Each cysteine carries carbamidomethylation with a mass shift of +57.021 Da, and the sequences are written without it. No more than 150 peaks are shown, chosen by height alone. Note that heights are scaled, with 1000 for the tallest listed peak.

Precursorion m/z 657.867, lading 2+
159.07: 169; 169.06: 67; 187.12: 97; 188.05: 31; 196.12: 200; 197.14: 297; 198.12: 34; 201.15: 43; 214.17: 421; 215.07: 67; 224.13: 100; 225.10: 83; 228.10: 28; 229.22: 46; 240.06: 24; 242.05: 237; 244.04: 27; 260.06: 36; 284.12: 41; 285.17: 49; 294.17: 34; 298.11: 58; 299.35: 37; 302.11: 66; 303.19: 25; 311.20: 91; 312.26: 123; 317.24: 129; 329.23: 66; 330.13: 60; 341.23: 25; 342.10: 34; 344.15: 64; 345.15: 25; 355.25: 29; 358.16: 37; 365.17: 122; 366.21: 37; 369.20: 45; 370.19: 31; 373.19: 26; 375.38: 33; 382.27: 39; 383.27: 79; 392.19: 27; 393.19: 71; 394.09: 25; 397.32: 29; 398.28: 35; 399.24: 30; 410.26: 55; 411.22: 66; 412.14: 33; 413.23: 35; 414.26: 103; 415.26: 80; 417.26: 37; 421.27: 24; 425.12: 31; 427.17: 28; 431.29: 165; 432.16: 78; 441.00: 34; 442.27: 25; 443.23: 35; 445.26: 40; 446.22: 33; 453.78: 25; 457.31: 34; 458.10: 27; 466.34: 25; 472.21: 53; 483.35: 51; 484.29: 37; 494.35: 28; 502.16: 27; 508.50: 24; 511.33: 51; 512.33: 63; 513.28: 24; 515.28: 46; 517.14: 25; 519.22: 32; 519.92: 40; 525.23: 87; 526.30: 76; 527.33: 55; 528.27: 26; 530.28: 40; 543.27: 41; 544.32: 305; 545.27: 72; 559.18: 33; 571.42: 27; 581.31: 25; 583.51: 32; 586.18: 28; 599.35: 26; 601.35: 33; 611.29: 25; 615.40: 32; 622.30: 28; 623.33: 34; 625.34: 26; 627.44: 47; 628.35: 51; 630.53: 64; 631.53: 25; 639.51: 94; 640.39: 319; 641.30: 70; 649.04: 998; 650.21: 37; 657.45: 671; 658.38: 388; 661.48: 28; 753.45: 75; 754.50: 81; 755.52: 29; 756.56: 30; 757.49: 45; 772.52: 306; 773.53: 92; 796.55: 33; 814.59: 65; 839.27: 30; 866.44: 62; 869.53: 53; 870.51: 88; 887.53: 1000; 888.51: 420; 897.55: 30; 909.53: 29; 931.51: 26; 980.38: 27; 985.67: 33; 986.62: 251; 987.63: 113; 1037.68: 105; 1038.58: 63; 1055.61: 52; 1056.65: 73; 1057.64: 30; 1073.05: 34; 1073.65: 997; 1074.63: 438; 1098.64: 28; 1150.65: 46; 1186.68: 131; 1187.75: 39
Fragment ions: {"317.24": "y3 +GIK", "431.29": "y4 +N", "544.32": "y5 +L", "772.52": "y7 +DI", "887.53": "y8 +D", "986.62": "y9 +V", "1073.65": "y10 +S", "1186.68": "y11 +L", "242.05": "b2 +QL", "329.23": "b3 +S", "543.27": "b5 +VD", "414.26": "y4-NH3", "754.50": "y7-H2O", "869.53": "y8-H2O", "870.51": "y8-NH3", "224.13": "b2-H2O", "311.20": "b3-H2O", "312.26": "b3-NH3", "410.26": "b4-H2O", "411.22": "b4-NH3", "525.23": "b5-H2O", "753.45": "b7-H2O", "1037.68": "b10-H2O", "1150.65": "b11-H2O", "214.17": "a2", "515.28": "a5", "640.39": "b6-H2O or y6-NH3", "649.04": "prec-H2O++", "545.27": "y5 iso1", "773.53": "y7 iso1", "888.51": "y8 iso1", "987.63": "y9 iso1", "1074.63": "y10 iso1", "1187.75": "y11 iso1"}
Rank 1: QLSVDDILNGIK
Estimated confidence: 0.99
Not ruled out: -
Molecular formula: C57H99N15O20 | Explained intensity: 55% | Measured neutral mass: 1313.719 Da | Order not shown by the fragments: D6-I7, G10-K12

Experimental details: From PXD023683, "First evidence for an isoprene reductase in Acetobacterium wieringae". Sample details: organism: enrichment culture (Acetobacterium wieringae and Comamonas sp.); material: cells; medium: H2/bicarbonate minimal medium; treatment: isoprene; time: 10 days. Digestion enzyme: trypsin. Tandem mass spectra were obtained on Orbitrap Fusion Lumos by means of HCD fragmentation. Fragment masses are of low resolution, good to about 0.5 m/z.